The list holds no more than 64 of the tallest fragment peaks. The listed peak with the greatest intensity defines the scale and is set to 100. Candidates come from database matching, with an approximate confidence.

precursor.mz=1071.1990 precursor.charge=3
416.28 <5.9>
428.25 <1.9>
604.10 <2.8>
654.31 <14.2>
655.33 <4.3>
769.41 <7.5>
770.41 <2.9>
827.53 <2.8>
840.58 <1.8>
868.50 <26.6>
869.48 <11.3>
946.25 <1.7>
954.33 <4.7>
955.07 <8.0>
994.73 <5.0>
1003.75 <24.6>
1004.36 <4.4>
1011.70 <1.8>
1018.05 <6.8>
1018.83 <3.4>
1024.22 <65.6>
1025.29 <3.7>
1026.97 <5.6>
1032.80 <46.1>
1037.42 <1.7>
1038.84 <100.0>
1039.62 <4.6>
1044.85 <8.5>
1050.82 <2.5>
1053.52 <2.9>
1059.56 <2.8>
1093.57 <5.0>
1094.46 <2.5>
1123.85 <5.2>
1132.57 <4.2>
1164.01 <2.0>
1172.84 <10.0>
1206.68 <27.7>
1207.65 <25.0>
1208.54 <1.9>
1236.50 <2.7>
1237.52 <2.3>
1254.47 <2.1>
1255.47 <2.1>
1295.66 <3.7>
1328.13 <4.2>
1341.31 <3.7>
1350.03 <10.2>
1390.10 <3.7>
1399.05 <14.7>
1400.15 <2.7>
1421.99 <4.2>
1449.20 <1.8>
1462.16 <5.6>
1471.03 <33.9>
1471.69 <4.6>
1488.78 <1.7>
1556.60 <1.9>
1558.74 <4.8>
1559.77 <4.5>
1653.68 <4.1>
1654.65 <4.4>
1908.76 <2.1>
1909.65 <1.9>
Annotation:
| m/z | ion |
|---|---|
| 428.25 | y3 +RPR |
| 654.31 | y5 +PE |
| 1037.42 | y8 +TTT[Phospho] |
| 1556.60 | y13 |
| 1653.68 | y14 +P |
| 827.53 | y14²⁺ |
| 1908.76 | y17 +PSA |
| 1003.75 | y18²⁺ +P |
| 1172.84 | y21²⁺ +PQL |
| 1399.05 | y26²⁺ |
| 416.28 | b1 +[TMT6plex]-W |
| 769.41 | b5 |
| 868.50 | b6 +V |
| 1093.57 | b8 +PQ |
| 1206.68 | b9 +L |
| 1558.74 | b13 |
| 1328.13 | b23²⁺ |
| 1471.03 | b25²⁺ +ER |
| 1341.31 | y25-H2O²⁺ |
| 1421.99 | b25-H3PO4²⁺ |
| 1350.03 | y25²⁺ or y26-H3PO4²⁺ |
| 1038.84 | precursor-H3PO4³⁺ |
| 655.33 | y5+i |
| 770.41 | b5+i |
| 869.48 | b6+i |
| 1094.46 | b8+i |
| 1207.65 | b9+i |
| 1559.77 | b13+i |
| 1654.65 | y14+i |
| 1909.65 | y17+i |
Best match: [TMT6plex]-WPQGAVPQLPPSAPATSEMTTT[Phospho]PERPR (prob. 0.65) or [TMT6plex]-WPQGAVPQLPPSAPATS[Phospho]EMTTTPERPR (prob. 0.10) or [TMT6plex]-WPQGAVPQLPPSAPATSEMT[Phospho]TTPERPR (prob. 0.10) or [TMT6plex]-WPQGAVPQLPPSAPATSEMTT[Phospho]TPERPR (prob. 0.10)
The fragments leave the site open.
From protein: Multifunctional protein CAD (CAD, P27708)
Location: 1812-1838
Protein's organism: Homo sapiens

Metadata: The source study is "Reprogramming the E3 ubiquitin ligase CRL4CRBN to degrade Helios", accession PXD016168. The sample comes from Homo sapiens. Sample conditions: run type: fraction series; strain: Jurkat; material: cells; health: T-cell acute lymphoblastic leukemia cell line; time: 4 hours; tmt channels: vehicle (DMSO) x3, ALV1 1 µM, ALV2 1 µM; fraction: 3. Digestion protease: trypsin. The instrument was Orbitrap Fusion Lumos, and the fragmentation method was CID. Expect fragment mass errors of up to 0.5 m/z.